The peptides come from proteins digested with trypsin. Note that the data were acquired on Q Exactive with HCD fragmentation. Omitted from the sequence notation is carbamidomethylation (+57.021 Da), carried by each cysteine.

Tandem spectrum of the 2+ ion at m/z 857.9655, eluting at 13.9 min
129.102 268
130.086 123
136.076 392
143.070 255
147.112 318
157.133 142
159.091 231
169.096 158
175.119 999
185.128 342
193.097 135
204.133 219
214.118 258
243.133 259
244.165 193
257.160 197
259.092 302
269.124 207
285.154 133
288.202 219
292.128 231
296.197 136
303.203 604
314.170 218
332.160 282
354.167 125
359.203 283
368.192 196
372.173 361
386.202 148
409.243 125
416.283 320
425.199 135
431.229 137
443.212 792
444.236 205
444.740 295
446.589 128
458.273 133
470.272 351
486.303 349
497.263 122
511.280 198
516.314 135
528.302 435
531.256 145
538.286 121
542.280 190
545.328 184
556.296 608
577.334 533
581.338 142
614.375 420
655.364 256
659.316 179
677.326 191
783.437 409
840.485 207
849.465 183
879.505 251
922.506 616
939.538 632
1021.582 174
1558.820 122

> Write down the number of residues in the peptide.
16 residues long.

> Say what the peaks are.
y1+ +R (175.119); y3+ +PS (359.203); y5+ +VR (614.375); y8+ +PVE (939.538); y8++ (470.272); y14+ (1558.820); b3+ +VGG (214.118); b4+ +A (285.154); b5+ +T (386.202); b7+ +YQ (677.326); y8-NH3+ (922.506); y9-NH3+ (1021.582); b5-H2O+ (368.192); b6-H2O+ (531.256); b7-H2O+ (659.316); a2+ (129.102); a4+ (257.160); internal-VPV (296.197); internal-PVEVR (581.338); imm(Y) (136.076)

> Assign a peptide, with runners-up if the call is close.
VGGATYQVPVEVRPSR, almost certain

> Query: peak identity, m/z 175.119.
You are looking at y1+ at m/z 175.119, which corresponds to the last residue (R), charge 1+.

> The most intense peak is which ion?
The identity of the m/z 175.119 peak is y1+: the last residue (R), charge 1+.